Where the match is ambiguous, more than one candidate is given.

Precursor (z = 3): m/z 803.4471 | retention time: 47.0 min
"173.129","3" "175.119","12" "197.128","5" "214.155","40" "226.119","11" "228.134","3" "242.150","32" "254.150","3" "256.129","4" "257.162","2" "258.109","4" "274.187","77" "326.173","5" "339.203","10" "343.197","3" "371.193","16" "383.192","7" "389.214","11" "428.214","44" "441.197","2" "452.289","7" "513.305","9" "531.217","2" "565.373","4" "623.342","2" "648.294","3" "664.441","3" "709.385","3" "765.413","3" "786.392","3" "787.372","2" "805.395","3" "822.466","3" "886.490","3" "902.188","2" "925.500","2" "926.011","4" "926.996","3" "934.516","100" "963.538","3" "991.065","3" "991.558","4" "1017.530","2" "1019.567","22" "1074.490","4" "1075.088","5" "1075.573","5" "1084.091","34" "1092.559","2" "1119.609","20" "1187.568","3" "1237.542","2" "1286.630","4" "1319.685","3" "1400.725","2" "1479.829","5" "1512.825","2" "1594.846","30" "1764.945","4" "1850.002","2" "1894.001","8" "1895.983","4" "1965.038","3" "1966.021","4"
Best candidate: (cam)-IAEGIPQLLIVLTADRSGDDVR
Estimated probability: 40%
Observed mass: 2407.319 Da
Matched peaks:
"173.129","3"[none] "175.119","12"[y1] "197.128","5"[none] "214.155","40"[a2] "226.119","11"[int PQ] "228.134","3"[none] "242.150","32"[b2] "254.150","3"[none] "256.129","4"[none] "257.162","2"[y2-NH3] "258.109","4"[int AEG] "274.187","77"[y2] "326.173","5"[none] "339.203","10"[int IPQ] "343.197","3"[a3] "371.193","16"[b3] "383.192","7"[none] "389.214","11"[y3] "428.214","44"[b4] "441.197","2"[none] "452.289","7"[int IPQL] "513.305","9"[none] "531.217","2"[none] "565.373","4"[int PQLLI] "623.342","2"[none] "648.294","3"[y6] "664.441","3"[int PQLLIV] "709.385","3"[none] "765.413","3"[y14(2+)] "786.392","3"[y7-H2O] "787.372","2"[y7-NH3] "805.395","3"[none] "822.466","3"[none] "886.490","3"[none] "902.188","2"[none] "925.500","2"[none] "926.011","4"[y17-NH3(2+)] "926.996","3"[none] "934.516","100"[y17(2+)] "963.538","3"[none] "991.065","3"[y18(2+)] "991.558","4"[y18(2+) iso1] "1017.530","2"[none] "1019.567","22"[y19(2+)] "1074.490","4"[y10-NH3] "1075.088","5"[y20-H2O(2+)] "1075.573","5"[y20-NH3(2+)] "1084.091","34"[y20(2+)] "1092.559","2"[none] "1119.609","20"[y21(2+)] "1187.568","3"[y11-NH3] "1237.542","2"[none] "1286.630","4"[y12-NH3] "1319.685","3"[none] "1400.725","2"[none] "1479.829","5"[none] "1512.825","2"[none] "1594.846","30"[none] "1764.945","4"[none] "1850.002","2"[y17-H2O] "1894.001","8"[none] "1895.983","4"[none] "1965.038","3"[none] "1966.021","4"[none]

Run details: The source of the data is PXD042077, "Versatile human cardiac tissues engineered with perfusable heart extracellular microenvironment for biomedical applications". Sample organism: Sus scrofa domesticus. Sample conditions: material: decellularized heart extracellular matrix hydrogel. Proteins were proteolysed with trypsin. Mass spectrometer: Q Exactive HF. Fragmentation method: HCD.